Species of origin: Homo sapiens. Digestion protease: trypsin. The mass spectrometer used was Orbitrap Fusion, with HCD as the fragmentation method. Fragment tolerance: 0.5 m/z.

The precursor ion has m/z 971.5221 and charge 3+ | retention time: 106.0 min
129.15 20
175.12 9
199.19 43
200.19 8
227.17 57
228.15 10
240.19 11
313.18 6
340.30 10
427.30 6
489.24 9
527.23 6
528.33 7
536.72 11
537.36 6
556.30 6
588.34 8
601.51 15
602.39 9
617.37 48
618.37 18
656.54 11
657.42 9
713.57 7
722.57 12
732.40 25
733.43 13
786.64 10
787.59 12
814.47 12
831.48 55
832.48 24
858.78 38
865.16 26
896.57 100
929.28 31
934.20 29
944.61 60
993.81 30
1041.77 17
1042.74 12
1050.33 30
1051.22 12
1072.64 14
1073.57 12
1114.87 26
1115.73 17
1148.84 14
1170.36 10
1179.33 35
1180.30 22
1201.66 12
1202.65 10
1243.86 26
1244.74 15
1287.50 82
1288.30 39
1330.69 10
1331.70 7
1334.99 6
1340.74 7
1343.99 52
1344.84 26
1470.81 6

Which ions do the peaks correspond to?
y1+	175.12
a2+	199.19
b2+	227.17
b3+	340.30
b4+	427.30
a5+	528.33
b5+	556.30
y10++	601.51
y5+	617.37
y5+ isotope	618.37
y12-H2O++	713.57
y12++	722.57
y6+	732.40
y6+ isotope	733.43
y20+++ or y13++	786.64
b7+	814.47
y7+	831.48
y7+ isotope	832.48
y22+++	858.78
y15++	865.16
y23+++	896.57
y16++	929.28
y24+++	934.20
y8+	944.61
y17++	993.81
b18++	1041.77
y18++	1050.33
y9+	1072.64
y9+ isotope	1073.57
y19++	1114.87
b20++	1148.84
y20-H2O++	1170.36
y20++	1179.33
y10+	1201.66
y10+ isotope	1202.65
y21++	1243.86
y22++	1287.50
y11+	1330.69
y11+ isotope	1331.70
b12+	1340.74
y23++	1343.99

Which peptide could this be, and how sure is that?
LLLSEEEIEKGVEIEEKIVDNLQSR (prob. 0.99)

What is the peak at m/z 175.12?
The peak at m/z 175.12 is the ion y1+, which here means the last residue (R), charge 1+.

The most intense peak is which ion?
m/z: 896.57 | Ion: y23+++ | Description: the last 23 residues (LSEEEIEKGVEIEEKIVDNLQSR), charge 3+

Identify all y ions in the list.
y1, y5, y6, y7, y8, y9, y10, y11, y12, y15, y16, y17, y18, y19, y20, y21, y22, y23 and y24.